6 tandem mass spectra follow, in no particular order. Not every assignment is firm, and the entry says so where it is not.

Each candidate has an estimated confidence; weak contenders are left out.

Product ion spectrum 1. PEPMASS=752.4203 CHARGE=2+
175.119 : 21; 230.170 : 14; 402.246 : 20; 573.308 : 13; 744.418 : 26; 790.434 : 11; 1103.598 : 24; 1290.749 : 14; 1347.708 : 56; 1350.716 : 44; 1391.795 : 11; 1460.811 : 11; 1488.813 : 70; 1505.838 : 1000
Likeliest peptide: NTK(+229.16)SEIAELNR (possible, 60%)
Peak identities: y1 = 175.119; y3 = 402.246; whole tag = 230.170

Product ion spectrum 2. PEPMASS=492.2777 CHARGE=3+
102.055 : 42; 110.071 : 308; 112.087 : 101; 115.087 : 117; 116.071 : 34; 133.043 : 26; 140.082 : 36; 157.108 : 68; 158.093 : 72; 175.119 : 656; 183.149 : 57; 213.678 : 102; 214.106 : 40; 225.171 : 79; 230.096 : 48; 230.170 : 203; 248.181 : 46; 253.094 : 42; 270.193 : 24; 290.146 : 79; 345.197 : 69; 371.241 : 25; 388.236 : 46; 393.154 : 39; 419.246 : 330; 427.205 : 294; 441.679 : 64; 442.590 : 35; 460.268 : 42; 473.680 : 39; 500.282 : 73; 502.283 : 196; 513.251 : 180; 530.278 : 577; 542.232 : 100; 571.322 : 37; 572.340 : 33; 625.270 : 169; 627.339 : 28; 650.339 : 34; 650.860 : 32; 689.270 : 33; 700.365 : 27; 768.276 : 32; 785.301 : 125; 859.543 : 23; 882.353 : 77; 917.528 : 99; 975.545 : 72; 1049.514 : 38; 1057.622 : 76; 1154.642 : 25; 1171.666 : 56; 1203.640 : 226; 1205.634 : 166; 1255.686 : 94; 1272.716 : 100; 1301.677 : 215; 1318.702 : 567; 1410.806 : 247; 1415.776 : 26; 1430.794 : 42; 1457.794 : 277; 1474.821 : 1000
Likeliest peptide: RITEAEK(+229.16)NER (confident, 99%)
Error: +0.7 ppm; Intensity explained: 34%; Protein's organism: Homo sapiens
Peak identities: y1 = 175.119; y4^2 = 388.236; y6 = 975.545; y8 = 1205.634; b2 = 270.193; b3 = 371.241; b4 = 500.282; b5 = 571.322; b6 = 700.365; b7 = 1057.622; b8 = 1171.666; b9^2 = 650.860; y1-H2O = 157.108; y1-NH3 = 158.093; b8-NH3 = 1154.642; parent = 1474.821; E immonium = 102.055; R-NH3 immonium = 112.087; whole tag = 230.170

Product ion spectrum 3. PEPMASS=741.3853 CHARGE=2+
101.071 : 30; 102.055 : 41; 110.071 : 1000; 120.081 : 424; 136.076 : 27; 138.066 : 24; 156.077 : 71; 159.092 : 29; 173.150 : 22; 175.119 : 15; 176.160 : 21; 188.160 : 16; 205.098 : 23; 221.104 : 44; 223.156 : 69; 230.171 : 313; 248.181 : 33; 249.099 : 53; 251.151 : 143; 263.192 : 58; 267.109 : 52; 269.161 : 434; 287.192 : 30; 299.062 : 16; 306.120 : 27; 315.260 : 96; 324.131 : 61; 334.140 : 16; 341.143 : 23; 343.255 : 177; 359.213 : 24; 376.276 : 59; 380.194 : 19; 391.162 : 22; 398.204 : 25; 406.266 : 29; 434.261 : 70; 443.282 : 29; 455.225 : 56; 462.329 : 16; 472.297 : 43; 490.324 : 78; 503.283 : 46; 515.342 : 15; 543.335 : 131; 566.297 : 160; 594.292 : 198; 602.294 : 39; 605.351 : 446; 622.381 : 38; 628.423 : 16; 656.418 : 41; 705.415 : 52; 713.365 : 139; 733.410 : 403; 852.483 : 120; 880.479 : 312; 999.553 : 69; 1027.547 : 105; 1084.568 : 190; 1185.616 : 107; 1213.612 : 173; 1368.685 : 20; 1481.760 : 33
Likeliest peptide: (+229.16)-LFDQFFGEHL (confident, 99%)
Error: +0.5 ppm; Intensity explained: 77%; Protein's organism: Homo sapiens; Specificity: one end was not made by the enzyme
Peak identities: y2 = 269.161; y3 = 398.204; y4 = 455.225; y5 = 602.294; b1 = 343.255; b2 = 490.324; b3 = 605.351; b4 = 733.410; b5 = 880.479; b6 = 1027.547; b7 = 1084.568; b8 = 1213.612; y2-H2O = 251.151; y3-H2O = 380.194; a1 = 315.260; a2 = 462.329; a4 = 705.415; a5 = 852.483; a6 = 999.553; a8 = 1185.616; parent = 1481.760; internal FG = 205.098; internal EH-H2O = 249.099; internal EH = 267.109; internal GEH-H2O = 306.120; internal GEH = 324.131; internal FGE = 334.140; internal FDQ = 391.162; Q immonium = 101.071; E immonium = 102.055; H immonium = 110.071; F immonium = 120.081; whole tag = 230.171

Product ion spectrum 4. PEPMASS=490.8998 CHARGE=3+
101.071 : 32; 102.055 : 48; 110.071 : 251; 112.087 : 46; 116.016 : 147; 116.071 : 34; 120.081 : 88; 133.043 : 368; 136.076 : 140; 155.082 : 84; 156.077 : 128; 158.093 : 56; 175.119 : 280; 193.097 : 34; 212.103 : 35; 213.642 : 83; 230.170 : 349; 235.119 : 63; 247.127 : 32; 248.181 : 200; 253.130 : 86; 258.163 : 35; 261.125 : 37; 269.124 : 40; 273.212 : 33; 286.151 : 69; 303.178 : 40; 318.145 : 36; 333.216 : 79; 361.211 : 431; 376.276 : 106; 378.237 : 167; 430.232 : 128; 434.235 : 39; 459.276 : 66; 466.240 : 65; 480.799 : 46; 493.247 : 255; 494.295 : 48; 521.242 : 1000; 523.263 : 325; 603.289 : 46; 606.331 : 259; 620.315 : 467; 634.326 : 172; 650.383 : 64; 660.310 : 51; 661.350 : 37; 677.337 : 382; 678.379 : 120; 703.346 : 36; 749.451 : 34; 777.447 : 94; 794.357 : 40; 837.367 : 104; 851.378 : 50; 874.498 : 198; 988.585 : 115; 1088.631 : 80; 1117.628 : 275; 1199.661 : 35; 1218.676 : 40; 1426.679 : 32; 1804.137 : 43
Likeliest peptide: (+229.16)-MC(+57.02)IC(+57.02)GPGYQR (confident, 99%)
Error: -0.3 ppm; Intensity explained: 63%; Protein's organism: Homo sapiens; Specificity: one end was not made by the enzyme
Peak identities: y1 = 175.119; y2 = 303.178; y3 = 466.240; y4 = 523.263; y5 = 620.315; y6 = 677.337; y7 = 837.367; b1 = 361.211; b2 = 521.242; b3 = 634.326; b4 = 794.357; b5 = 851.378; y1-NH3 = 158.093; y2-NH3 = 286.151; y5-NH3 = 603.289; y6-NH3 = 660.310; a1 = 333.216; a2 = 493.247; a3 = 606.331; internal GP = 155.082; internal GPG = 212.103; internal PGY = 318.145; Q immonium = 101.071; R-NH3 immonium = 112.087; C(cam) immonium = 133.043; Y immonium = 136.076; whole tag = 230.170

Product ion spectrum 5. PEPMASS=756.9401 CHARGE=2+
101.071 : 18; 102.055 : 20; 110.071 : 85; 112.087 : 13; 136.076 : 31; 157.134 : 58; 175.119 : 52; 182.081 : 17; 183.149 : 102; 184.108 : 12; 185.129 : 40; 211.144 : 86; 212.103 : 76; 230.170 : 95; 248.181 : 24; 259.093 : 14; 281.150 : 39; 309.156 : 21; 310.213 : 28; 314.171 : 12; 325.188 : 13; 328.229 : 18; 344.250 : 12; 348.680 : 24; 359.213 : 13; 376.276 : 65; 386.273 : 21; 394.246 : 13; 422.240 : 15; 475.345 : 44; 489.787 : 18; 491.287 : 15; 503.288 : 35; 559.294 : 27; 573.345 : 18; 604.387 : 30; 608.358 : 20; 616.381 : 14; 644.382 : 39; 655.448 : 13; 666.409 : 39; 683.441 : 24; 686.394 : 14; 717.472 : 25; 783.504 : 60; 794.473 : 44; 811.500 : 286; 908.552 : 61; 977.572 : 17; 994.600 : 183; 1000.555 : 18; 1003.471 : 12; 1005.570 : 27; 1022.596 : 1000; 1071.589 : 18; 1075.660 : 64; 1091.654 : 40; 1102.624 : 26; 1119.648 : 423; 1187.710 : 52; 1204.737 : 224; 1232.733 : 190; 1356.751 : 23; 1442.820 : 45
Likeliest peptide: (+229.16)-RTPVQPNPIVY (confident, 99%)
Error: -0.4 ppm; Intensity explained: 78%; Protein's organism: Homo sapiens; Specificity: one end was not made by the enzyme
Peak identities: y1 = 182.081; y2 = 281.150; y4 = 491.287; b1 = 386.273; b4 = 683.441; b5 = 811.500; b6 = 908.552; b7 = 1022.596; b8 = 1119.648; b9 = 1232.733; b10^2 = 666.409; b5-NH3 = 794.473; b7-NH3 = 1005.570; b7-NH3^2 = 503.288; b8-NH3 = 1102.624; b9-NH3^2 = 608.358; a4 = 655.448; a5 = 783.504; a7 = 994.600; a8 = 1091.654; a9 = 1204.737; internal PI-CO = 183.149; internal PN-CO = 184.108; internal PI = 211.144; internal PN = 212.103; internal PNP = 309.156; internal PIV = 310.213; internal PVQ = 325.188; internal PVQP = 422.240; Q immonium = 101.071; R-NH3 immonium = 112.087; Y immonium = 136.076; whole tag = 230.170

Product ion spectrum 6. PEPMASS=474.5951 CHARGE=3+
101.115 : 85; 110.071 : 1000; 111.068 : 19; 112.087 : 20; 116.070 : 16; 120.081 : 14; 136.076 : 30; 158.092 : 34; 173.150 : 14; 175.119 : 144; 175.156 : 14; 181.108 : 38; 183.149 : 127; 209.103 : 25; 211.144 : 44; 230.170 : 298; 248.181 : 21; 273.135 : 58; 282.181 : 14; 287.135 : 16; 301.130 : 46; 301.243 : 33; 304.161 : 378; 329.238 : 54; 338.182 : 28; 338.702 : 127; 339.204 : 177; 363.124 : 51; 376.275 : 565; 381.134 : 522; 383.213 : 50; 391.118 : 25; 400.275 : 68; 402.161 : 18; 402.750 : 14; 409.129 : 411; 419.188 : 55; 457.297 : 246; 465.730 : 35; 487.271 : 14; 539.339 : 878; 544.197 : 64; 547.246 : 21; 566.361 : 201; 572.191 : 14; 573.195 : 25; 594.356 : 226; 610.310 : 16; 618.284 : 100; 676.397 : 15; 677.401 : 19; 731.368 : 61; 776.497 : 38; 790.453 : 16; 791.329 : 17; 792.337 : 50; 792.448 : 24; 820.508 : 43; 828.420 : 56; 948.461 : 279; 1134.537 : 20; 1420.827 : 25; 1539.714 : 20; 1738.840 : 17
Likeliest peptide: (+229.16)-VAGHPLAQN(+0.98)ER (confident, 99%)
Error: +0.6 ppm; Intensity explained: 47%; Protein's organism: Homo sapiens
Peak identities: y1 = 175.119; y2 = 304.161; y3 = 419.188; y4 = 547.246; y5 = 618.284; y6 = 731.368; y7 = 828.420; b1 = 329.238; b2 = 400.275; b3 = 457.297; b4 = 594.356; b6^2 = 402.750; y1-NH3 = 158.092; y2-NH3 = 287.135; y3-NH3 = 402.161; y5-NH3^2 = 301.130; y8-NH3 = 948.461; a1 = 301.243; a4 = 566.361; internal PLA = 282.181; H immonium = 110.071; R-NH3 immonium = 112.087; whole tag = 230.170

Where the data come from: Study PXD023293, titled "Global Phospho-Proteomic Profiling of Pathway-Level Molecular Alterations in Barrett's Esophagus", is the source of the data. This sample is of Homo sapiens origin. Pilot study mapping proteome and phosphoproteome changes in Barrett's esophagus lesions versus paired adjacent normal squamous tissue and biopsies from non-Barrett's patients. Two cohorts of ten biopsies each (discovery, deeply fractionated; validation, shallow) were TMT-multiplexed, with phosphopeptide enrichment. The digestion used trypsin. MS used: Q Exactive HF-X. Where isotope peaks gave a fragment's charge, it was converted to its singly charged m/z.